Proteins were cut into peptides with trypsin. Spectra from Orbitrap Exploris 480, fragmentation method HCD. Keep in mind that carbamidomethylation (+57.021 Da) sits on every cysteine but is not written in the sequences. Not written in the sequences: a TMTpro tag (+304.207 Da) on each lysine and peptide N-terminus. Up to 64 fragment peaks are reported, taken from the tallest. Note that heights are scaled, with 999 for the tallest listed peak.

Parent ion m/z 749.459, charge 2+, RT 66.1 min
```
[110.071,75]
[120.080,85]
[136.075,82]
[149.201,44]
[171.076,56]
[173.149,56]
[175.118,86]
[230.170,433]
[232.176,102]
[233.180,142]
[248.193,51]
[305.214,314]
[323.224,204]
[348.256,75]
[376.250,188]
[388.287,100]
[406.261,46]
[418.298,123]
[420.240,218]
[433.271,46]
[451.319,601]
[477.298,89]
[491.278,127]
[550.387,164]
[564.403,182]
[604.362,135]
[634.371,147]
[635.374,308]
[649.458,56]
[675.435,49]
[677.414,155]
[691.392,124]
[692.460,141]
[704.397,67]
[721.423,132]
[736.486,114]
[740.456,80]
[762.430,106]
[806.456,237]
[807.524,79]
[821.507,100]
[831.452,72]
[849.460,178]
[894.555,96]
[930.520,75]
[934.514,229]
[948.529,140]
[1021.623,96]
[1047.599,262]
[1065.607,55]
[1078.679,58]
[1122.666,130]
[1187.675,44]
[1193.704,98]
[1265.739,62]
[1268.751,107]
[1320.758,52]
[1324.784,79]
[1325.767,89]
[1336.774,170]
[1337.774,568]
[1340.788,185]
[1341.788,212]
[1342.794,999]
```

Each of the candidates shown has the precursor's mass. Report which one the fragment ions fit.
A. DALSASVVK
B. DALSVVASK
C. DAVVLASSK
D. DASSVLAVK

DALSASVVK, candidate A.

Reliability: almost certain, 99%
Annotated peaks: 305.214 [whole tag] | 420.240 [b1] | 451.319 [y1] | 491.278 [b2] | 550.387 [y2] | 604.362 [b3] | 649.458 [y3] | 691.392 [b4] | 736.486 [y4] | 740.456 [precursor-18^2] | 762.430 [b5] | 807.524 [y5] | 831.452 [b6-18] | 849.460 [b6] | 894.555 [y6] | 930.520 [b7-18] | 948.529 [b7] | 1047.599 [b8] | 1078.679 [y8]